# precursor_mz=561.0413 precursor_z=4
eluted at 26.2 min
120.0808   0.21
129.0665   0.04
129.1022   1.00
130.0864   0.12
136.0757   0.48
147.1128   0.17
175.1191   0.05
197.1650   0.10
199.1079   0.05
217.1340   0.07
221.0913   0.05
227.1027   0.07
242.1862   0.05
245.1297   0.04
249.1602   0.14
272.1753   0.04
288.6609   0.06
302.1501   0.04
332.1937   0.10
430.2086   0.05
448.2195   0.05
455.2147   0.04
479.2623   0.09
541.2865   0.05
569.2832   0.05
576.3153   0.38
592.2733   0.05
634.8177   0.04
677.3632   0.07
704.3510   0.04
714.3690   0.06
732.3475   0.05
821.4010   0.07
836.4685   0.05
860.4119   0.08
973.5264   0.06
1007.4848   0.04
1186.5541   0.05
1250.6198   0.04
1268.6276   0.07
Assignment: KLYGVQFHPEVEHTPFGQK
Chance of being right: 0.99
Competing matches: none found
PTMs: none | Formula: C105H153N27O28 | Calculated mass: 2240.1378 Da | Error: -0.8 ppm | Precursor neutral mass: 2240.136 Da | Stretches of unproven order: K1-L2, Y3-F7, P9-E12, G17-Q18
Annotated peaks:
120.0808   0.21 [imm. F]
129.0665   0.04 [unknown]
129.1022   1.00 [y1-H2O]
130.0864   0.12 [y1-NH3]
136.0757   0.48 [imm. Y]
147.1128   0.17 [y1]
175.1191   0.05 [unknown]
197.1650   0.10 [unknown]
199.1079   0.05 [TP internal]
217.1340   0.07 [PF-CO internal]
221.0913   0.05 [YG internal]
227.1027   0.07 [PE internal]
242.1862   0.05 [b2]
245.1297   0.04 [PF internal]
249.1602   0.14 [unknown]
272.1753   0.04 [unknown]
288.6609   0.06 [y5^2+]
302.1501   0.04 [PFG internal]
332.1937   0.10 [y3]
430.2086   0.05 [PFGQ internal]
448.2195   0.05 [YGVQ internal]
455.2147   0.04 [PEVE internal]
479.2623   0.09 [y4]
541.2865   0.05 [unknown]
569.2832   0.05 [unknown]
576.3153   0.38 [y5]
592.2733   0.05 [PEVEH internal]
634.8177   0.04 [y11^2+]
677.3632   0.07 [y6]
704.3510   0.04 [unknown]
714.3690   0.06 [b12^2+]
732.3475   0.05 [unknown]
821.4010   0.07 [unknown]
836.4685   0.05 [b7]
860.4119   0.08 [unknown]
973.5264   0.06 [b8]
1007.4848   0.04 [unknown]
1186.5541   0.05 [unknown]
1250.6198   0.04 [y11-H2O]
1268.6276   0.07 [y11]

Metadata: The digest was prepared with trypsin. Mass spectrometer Q Exactive HF, fragmentation HCD.